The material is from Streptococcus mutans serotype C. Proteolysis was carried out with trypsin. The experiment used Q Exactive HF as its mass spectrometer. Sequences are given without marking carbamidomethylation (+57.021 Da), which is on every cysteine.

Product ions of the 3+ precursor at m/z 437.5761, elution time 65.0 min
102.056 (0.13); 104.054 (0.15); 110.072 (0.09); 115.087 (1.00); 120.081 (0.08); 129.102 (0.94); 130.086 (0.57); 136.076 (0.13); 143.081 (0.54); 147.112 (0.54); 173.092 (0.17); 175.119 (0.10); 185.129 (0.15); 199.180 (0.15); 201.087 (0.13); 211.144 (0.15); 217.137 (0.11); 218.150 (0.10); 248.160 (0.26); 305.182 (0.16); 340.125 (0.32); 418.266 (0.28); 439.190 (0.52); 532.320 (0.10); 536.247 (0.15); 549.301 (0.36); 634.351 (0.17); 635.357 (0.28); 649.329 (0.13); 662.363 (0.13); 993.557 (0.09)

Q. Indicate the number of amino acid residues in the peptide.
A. 12 residues long.

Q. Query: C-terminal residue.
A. Lysine (K).

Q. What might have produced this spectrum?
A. N[Deamidated]SHVPIIMLSAK
Match confidence: 95%

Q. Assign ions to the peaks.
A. 104.054 (immonium M) | 110.072 (immonium H) | 129.102 (y1-H2O) | 130.086 (y1-NH3) | 147.112 (y1) | 211.144 (int(PI)) | 218.150 (y2) | 305.182 (y3) | 340.125 (b3) | 418.266 (y4) | 439.190 (b4) | 536.247 (b5) | 549.301 (y5) | 649.329 (b6)

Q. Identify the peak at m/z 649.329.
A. m/z 649.329: b6, the first 6 residues (NSHVPI), charge 1+.

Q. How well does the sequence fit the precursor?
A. The theoretical value, m/z 437.5761, yields a relative error of 0.0 ppm.